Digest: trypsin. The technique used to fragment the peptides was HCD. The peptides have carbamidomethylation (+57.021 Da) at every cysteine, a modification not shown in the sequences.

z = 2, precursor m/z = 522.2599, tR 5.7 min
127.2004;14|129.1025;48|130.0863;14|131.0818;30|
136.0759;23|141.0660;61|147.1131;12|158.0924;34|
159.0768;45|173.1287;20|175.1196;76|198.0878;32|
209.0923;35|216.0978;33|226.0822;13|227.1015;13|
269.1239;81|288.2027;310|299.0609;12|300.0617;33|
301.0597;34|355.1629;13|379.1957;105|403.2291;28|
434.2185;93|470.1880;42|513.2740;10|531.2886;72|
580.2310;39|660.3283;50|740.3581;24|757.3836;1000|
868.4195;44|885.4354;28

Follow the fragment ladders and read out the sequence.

A precursor at m/z 522.2599 with charge 2+ means a neutral mass of 1042.505 Da.

We read the y series from the C-terminus, starting from water plus a proton (19.018):
y1 175.1196: +156.1018 = R
y2 288.2027: +113.0831 = L/I
y3 403.2291: +115.0264 = D
y4 531.2886: +128.0595 = Q
y5 660.3283: +129.0397 = E
y6 757.3836: +97.0553 = P
y7 885.4354: +128.0518 = Q
Last y -> MH+ (whole peptide): 158.08 = tentatively A + S, or G + T, order unknown

These steps get as far as (158.08 Da)QPEQDLR, leaving the gaps open. I and L are not distinguished.

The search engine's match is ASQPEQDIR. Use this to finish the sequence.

AS accounts for the 158.08 gap (calc. 158.069).
The peptide's calculated mass is 1042.504 Da.

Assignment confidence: 99%
Identified fragments:
| m/z | ion |
|---|---|
| 175.1196 | y_1 |
| 288.2027 | y_2 |
| 403.2291 | y_3 |
| 531.2886 | y_4 |
| 660.3283 | y_5 |
| 757.3836 | y_6 |
| 379.1957 | y_6^2+ |
| 885.4354 | y_7 |
| 159.0768 | b_2 |
| 158.0924 | y_1-NH3 |
| 513.2740 | y_4-H2O |
| 740.3581 | y_6-NH3 |
| 868.4195 | y_7-NH3 |
| 434.2185 | y_7-H2O^2+ |
| 141.0660 | b_2-H2O |
| 269.1239 | b_3-H2O |
| 131.0818 | a_2 |
| 198.0878 | int SQ-H2O |
| 209.0923 | int PE-H2O |
| 216.0978 | int SQ |
| 227.1015 | int PE |
| 355.1629 | int QPE |
| 470.1880 | int PEQD |